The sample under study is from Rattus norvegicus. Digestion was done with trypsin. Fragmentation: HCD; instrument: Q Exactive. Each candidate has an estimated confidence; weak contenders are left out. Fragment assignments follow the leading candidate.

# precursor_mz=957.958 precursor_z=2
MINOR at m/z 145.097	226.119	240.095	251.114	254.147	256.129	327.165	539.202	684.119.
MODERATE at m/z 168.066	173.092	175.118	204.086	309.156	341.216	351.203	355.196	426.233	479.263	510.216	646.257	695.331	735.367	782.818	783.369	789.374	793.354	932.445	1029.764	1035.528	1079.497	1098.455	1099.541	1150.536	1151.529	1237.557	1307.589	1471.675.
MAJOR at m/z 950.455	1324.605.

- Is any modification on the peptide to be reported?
  None.

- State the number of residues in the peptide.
  A total of 19 residues.

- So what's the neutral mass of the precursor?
  The m/z less the proton mass (1.00728), all multiplied by 2, is 1913.901 Da.

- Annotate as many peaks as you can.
  y3 +GFK 351.203
y4 +Q 479.263
y6 +SE 695.331
y9 +PGT 950.455
y10 +E 1079.497
y11 +A 1150.536
y12 +S 1237.557
y13 +S 1324.605
y14 +F 1471.675
b2 +TA 173.092
b14 1307.589
y9-18 932.445
b3-18 254.147
b4-18 355.196
b5-18 426.233
a2 145.097
PGT internal 256.129

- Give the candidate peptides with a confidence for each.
  TAVTAFSSAEPGTSEQGFK
Reliability: very high, 99%